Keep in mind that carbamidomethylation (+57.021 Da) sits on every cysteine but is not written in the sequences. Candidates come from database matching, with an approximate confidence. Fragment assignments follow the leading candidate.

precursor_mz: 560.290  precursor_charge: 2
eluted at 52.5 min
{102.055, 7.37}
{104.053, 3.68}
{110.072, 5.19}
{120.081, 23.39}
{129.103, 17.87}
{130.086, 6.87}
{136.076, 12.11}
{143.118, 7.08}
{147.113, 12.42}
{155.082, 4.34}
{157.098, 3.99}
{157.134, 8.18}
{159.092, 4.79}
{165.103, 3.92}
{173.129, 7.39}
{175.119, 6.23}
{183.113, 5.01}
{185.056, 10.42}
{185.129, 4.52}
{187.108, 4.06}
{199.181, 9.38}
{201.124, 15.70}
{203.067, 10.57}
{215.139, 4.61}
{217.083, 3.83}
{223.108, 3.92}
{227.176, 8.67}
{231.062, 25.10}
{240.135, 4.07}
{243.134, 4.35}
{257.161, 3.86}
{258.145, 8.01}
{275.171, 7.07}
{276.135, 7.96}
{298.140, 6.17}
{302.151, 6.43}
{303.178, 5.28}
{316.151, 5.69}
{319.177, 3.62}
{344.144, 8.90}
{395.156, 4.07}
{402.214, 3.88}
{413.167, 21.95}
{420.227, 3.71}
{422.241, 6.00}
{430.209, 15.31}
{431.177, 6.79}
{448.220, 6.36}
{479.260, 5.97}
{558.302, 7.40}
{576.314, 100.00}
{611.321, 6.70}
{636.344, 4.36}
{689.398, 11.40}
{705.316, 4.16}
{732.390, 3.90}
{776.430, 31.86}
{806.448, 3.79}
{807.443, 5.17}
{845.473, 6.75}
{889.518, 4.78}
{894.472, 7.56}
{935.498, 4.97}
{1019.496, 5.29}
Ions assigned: 147.113 = y1 +K | 275.171 = y2 +Q | 422.241 = y3 +F | 479.260 = y4 +G | 576.314 = y5 +P | 689.398 = y6 +L | 776.430 = y7 +S | 889.518 = y8 +I | 231.062 = b2 +DD | 344.144 = b3 +I | 431.177 = b4 +S | 129.103 = y1-H2O | 130.086 = y1-NH3 | 257.161 = y2-H2O | 258.145 = y2-NH3 | 413.167 = b4-H2O | 203.067 = a2 | 316.151 = a3 | 155.082 = int(PG) | 173.129 = int(IS-CO) | 183.113 = int(IS-H2O) | 201.124 = int(IS) | 276.135 = int(FQ) | 302.151 = int(PGF) | 430.209 = int(PGFQ) | 120.081 = imm. F
Match: DDISLPGFQK
Probability: 99%
Mods: none
Backbone bonds with an ion: 8 of 9
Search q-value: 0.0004
Source protein: Ferritin (LOC116295308, A0A6P8I269)
Protein positions: 95-104
Observed mass: 1118.565 Da
Residues the ladder does not order: none

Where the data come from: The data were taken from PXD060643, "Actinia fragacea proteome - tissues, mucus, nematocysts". Sample from Actinia fragacea. Conditions of this sample: extract: SDT buffer protein extract, trypsin digest. For digestion, trypsin was used. For these measurements the instrument was Q Exactive HF and fragmentation was done by HCD.